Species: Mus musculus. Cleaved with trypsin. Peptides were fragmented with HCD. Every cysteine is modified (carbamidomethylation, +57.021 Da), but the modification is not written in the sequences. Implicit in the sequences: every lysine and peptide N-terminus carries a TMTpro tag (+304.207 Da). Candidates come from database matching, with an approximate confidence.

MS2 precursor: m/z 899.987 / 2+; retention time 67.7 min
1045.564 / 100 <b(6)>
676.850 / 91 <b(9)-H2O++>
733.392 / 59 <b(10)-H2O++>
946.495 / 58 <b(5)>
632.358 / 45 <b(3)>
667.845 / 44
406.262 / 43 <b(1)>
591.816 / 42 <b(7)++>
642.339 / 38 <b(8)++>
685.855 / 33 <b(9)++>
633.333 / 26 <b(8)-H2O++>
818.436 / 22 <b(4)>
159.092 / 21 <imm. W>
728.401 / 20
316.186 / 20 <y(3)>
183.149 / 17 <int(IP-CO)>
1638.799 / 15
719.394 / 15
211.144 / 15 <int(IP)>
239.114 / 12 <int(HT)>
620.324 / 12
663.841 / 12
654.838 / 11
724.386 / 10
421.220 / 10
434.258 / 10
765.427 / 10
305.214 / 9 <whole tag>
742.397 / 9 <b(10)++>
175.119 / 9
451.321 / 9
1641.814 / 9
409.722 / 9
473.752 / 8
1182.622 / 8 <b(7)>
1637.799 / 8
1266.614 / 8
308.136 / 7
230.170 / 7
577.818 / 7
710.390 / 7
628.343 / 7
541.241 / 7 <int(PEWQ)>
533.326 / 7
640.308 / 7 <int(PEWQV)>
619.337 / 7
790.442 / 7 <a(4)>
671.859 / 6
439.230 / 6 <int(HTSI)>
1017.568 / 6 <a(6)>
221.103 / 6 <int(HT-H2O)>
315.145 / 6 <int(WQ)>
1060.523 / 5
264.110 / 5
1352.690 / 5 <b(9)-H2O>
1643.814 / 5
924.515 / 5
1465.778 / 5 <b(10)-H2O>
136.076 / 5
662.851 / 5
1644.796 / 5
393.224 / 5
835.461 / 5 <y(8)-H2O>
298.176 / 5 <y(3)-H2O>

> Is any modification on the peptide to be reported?
No, there is none to report.

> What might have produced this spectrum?
TPEWQVHTSIPLS - 99%

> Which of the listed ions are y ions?
y3.